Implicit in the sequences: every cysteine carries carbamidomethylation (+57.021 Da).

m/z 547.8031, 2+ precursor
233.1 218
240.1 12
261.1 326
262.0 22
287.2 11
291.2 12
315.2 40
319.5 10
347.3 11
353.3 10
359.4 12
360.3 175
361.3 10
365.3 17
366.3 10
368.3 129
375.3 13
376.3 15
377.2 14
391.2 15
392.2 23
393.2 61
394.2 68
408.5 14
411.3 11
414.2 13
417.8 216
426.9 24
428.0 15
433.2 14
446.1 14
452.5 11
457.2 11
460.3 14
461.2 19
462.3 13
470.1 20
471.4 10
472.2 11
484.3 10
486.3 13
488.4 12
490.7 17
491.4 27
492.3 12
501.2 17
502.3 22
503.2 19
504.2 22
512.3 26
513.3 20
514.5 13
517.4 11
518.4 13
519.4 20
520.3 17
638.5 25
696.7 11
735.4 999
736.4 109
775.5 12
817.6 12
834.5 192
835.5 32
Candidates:
* FIVPFTQSR (prob. 0.99)
PTMs: none
Chemical formula: C52H79N13O13
Calculated mass: 1093.5920 Da
Precursor error: -0.3 ppm
Intensity explained: 74%
Backbone bonds with an ion: 4 of 8
Protein: Probable eukaryotic initiation factor 4A (TCDM_08391, V5ASE8)
Protein's organism: Trypanosoma cruzi
Precursor neutral mass: 1093.592 Da
Assignments: 735.4 [y6]; 261.1 [b2]; 233.1 [a2]; 417.8 [y7^2+]; 834.5 [y7]; 360.3 [b3]; 368.3 [y6^2+]; 736.4 [y6 isotope]; 835.5 [y7 isotope]; 491.4 [y4]; 638.5 [y5]; 492.3 [y4 isotope]; 361.3 [b3 isotope]

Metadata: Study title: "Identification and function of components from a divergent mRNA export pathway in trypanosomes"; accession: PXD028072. Sample from Trypanosoma cruzi Dm28c. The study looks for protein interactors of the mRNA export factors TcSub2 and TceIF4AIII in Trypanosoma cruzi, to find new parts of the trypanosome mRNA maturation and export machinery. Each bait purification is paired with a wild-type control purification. Sample details: strain: Dm28c; treatment: pull-down bait TceIF4AIII. Protease for the digest: trypsin. Run on LTQ Orbitrap XL ETD. Fragment masses are of low resolution, good to about 0.5 m/z.